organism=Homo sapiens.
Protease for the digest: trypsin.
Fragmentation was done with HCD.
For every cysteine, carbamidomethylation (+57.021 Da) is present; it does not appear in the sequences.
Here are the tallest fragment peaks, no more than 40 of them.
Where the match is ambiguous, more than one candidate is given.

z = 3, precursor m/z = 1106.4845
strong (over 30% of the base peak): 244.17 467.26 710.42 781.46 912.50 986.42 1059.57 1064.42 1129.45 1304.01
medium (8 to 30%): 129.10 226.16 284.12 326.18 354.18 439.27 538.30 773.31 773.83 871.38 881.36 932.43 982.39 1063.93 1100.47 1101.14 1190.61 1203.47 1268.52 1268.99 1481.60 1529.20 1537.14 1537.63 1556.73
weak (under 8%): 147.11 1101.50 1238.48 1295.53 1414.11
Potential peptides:
* APDTNKEDDSKDNDSESDYMFMAPGAGAIPK as its M+1 isotope	good, 90%
PTMs: none | Calculated monoisotopic mass: 3315.4184 Da | Backbone bonds with an ion: 13 of 30 | Protein: Insulin receptor substrate 4 (IRS4, O14654) | Position in protein: 761-791 | Organism: Homo sapiens | Residues whose order the peaks leave open: A1-D3, T4-D8, S10-D14, S15-E16, S17-D18, P24-I29
Assigned peaks:
129.10 y1-H2O
147.11 y1
226.16 y2-H2O
244.17 y2
284.12 b3
354.18 PGAGA internal
467.26 PGAGAI internal
710.42 y8
773.31 b14^2
781.46 y9
871.38 b8
881.36 b16^2
912.50 y10
982.39 b18^2
986.42 b9
1059.57 y11
1063.93 b19^2
1064.42 b19^2 isotope
1100.47 precursor-NH3^3
1129.45 b20^2
1190.61 y12
1304.01 b23^2
1537.14 b29^2
1537.63 b29^2 isotope